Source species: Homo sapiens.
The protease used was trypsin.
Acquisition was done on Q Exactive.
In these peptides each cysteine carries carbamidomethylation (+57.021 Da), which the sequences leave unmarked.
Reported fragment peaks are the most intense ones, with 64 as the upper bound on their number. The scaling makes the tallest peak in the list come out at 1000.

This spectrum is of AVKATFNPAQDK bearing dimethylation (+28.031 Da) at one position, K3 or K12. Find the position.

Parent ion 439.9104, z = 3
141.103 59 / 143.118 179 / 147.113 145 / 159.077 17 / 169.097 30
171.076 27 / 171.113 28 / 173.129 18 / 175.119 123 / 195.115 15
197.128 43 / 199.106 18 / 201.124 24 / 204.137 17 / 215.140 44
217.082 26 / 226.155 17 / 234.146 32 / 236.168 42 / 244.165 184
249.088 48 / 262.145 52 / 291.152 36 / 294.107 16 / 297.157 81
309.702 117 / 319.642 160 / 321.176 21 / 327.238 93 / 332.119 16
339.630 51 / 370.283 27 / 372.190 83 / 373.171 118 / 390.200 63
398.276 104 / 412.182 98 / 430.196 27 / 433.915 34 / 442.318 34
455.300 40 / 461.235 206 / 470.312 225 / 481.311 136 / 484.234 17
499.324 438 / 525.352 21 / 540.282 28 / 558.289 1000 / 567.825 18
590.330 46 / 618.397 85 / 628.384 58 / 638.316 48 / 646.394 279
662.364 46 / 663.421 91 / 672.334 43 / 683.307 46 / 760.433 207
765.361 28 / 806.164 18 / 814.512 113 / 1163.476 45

Position of the modification: K3. Written out: AVK[+28.0313]ATFNPAQDK. The ions b5 at 499.324, y5 at 558.289 and b6 at 646.394 fit K3 and not K12.

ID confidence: 90%
Marked peaks:
ion	m/z
y1	147.11
y3	390.20
y4	461.24
y5	558.29
y6	672.33
b2	171.11
b3	327.24
b4	398.28
b5	499.32
b6	646.39
b7	760.43
y3-H2O	372.19
y3-NH3	373.17
y5-H2O	540.28
b5-H2O	481.31
b6-H2O	628.38
a2	143.12
a4	370.28
a6	618.40
int. PA-CO	141.10
int. PA	169.10
int. PAQ	297.16
int. PAQD	412.18